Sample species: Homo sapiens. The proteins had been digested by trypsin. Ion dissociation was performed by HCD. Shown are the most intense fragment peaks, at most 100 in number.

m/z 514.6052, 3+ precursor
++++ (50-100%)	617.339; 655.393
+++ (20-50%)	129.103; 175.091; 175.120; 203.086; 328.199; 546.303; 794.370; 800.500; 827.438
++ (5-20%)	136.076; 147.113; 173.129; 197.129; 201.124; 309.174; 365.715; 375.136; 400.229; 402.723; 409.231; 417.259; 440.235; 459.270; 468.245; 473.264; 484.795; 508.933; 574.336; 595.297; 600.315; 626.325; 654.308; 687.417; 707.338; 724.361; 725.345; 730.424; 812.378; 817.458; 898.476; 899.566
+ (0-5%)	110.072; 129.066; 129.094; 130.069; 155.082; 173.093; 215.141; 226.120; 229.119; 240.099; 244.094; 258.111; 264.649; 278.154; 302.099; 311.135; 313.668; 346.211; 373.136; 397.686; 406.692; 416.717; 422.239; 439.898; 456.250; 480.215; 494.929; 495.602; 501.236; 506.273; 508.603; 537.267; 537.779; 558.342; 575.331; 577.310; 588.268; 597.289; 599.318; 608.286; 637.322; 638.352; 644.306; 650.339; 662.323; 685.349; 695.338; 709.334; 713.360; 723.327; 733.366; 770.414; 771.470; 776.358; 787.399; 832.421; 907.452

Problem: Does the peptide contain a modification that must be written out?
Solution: Yes. Mods: cyclisation to pyroglutamate on the N-terminus.

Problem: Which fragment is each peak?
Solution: 129.066 = int. GA, 173.129 = int. SL-28, 175.120 = y1, 197.129 = a2, 201.124 = int. SL, 240.099 = int. EGA-18, 244.094 = int. EN, 258.111 = int. EGA, 264.649 = y4-18^2+, 302.099 = int. DEG, 309.174 = y5^2+, 365.715 = y6^2+, 373.136 = int. DEGA, 397.686 = b8-18^2+, 400.229 = y3-17, 406.692 = b8^2+, 409.231 = y7^2+, 417.259 = y3, 439.898 = y12^3+, 468.245 = b4, 473.264 = y9^2+, 508.603 = precursor-18^3+, 508.933 = precursor-17^3+, 537.779 = y10^2+, 546.303 = y4, 595.297 = y11^2+, 597.289 = b5, 599.318 = y5-18, 600.315 = y5-17, 617.339 = y5, 650.339 = y12-18^2+, 654.308 = b6, 707.338 = b7-18, 725.345 = b7, 730.424 = y6, 794.370 = b8-18, 812.378 = b8, 817.458 = y7, 907.452 = b9-18

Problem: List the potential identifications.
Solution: (-17.03)-QLKDEGASLAENKR - almost certain